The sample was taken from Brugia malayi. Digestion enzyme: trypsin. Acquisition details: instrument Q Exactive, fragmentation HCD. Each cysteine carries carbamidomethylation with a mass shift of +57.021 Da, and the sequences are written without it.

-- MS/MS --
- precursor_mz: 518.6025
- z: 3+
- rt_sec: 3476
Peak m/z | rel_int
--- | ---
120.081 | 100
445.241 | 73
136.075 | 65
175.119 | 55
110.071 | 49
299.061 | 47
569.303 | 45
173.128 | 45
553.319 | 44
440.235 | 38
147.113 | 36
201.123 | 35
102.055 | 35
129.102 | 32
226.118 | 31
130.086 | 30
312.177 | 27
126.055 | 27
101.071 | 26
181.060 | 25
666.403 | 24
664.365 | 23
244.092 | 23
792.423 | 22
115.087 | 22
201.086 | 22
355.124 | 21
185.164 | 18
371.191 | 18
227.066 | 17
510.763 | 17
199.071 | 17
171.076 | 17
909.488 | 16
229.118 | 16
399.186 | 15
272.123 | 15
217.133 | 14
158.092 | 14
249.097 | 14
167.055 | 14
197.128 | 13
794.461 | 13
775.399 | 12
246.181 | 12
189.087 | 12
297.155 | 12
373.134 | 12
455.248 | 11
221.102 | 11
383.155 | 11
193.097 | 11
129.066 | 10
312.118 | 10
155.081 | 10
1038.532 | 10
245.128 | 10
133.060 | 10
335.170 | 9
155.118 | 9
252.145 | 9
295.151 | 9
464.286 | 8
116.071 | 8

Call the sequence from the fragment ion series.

Precursor record: m/z 518.6025 | charge 3+ | neutral mass 1552.786 Da.

y ions in order from the C-terminus, measured from water plus a proton (19.018):
y1 175.119: +156.101 = R
y2 312.177: +137.058 = H
y3 440.235: +128.058 = Q
y4 553.319: +113.084 = L/I
y5 666.403: +113.084 = L/I
y6 794.461: +128.058 = Q
y7 909.488: +115.027 = D
y8 1038.532: +129.044 = E
How far from the last y ion to MH+? 515.26 = a gap (residues unknown)

The steps fix [gap 515.26]EDQLLQHR, where a mass stands for residues that they leave open. Read L as L or I.

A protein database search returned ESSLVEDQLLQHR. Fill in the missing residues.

515.26 = ESSLV (calculated 515.259)
The peptide's calculated mass is 1552.785 Da.

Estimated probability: 0.99
Peak annotations: 101.07 = immonium Q, 102.06 = a1, 110.07 = immonium H, 158.09 = y1-NH3, 175.12 = y1, 189.09 = a2, 199.07 = b2-H2O, 295.15 = y2-NH3, 312.18 = y2, 355.12 = internal EDQ-H2O, 373.13 = internal EDQ, 399.19 = b4-H2O, 440.24 = y3, 455.25 = y7++, 510.76 = y8-H2O++, 553.32 = y4, 569.30 = y9++, 666.40 = y5, 794.46 = y6, 909.49 = y7, 1038.53 = y8